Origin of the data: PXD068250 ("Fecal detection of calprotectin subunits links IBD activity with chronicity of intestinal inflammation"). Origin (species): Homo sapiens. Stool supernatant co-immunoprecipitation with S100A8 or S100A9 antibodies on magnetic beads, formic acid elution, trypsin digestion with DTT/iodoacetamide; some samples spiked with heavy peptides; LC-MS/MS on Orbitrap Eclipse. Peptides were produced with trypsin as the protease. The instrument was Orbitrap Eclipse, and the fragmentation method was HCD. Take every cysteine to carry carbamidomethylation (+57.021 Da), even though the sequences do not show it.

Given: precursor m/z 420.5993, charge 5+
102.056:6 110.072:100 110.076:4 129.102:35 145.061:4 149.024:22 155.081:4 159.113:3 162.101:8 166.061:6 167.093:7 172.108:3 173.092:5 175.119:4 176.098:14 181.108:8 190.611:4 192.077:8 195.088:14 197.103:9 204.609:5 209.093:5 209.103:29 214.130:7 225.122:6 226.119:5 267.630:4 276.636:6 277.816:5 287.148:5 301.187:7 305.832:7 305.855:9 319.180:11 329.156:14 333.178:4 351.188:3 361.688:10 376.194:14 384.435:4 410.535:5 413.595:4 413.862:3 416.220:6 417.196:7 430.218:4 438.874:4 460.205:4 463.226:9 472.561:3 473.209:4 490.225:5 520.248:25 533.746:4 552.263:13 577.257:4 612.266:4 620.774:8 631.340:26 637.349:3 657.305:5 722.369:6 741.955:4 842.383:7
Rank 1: GRHGSGLGHSSSHGQHGSGSGR
ID confidence: 99%
Modifications: none
Elemental formula: C81H127N37O30
Calculated monoisotopic mass: 2097.9550 Da
Mass error: +2.5 ppm
Matched intensity: 56%
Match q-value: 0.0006
Protein match: Hornerin (HRNR, Q86YZ3)
Protein's organism: Homo sapiens
Observed mass: 2097.960 Da
Order not shown by the fragments: G1-R2, S5-G6, G19-G21
Interpreted peaks: 110.07 [imm(H)] | 520.25 [y6] | 195.09 [int HG] | 176.10 [b3++] | 329.16 [y7++] | 376.19 [y4] | 552.26 [b6] | 361.69 [b8++] | 197.10 [b2-NH3] | 463.23 [y5] | 620.77 [y13++] | 214.13 [b2] | 417.20 [prec-NH3^5] | 842.38 [y9] | 167.09 [b3-H2O++] | 276.64 [b6++] | 722.37 [b8] | 287.15 [b9+++] | 657.31 [y7] | 204.61 [b4++] | 490.23 [y10++] | 612.27 [y13-NH3++] | 438.87 [b14+++] | 175.12 [y1] | 460.21 [int HGQH] | 430.22 [b9++] | 533.75 [y11++] | 267.63 [b6-H2O++] | 145.06 [int GS] | 577.26 [y12++] | 333.18 [b7++] | 351.19 [b3]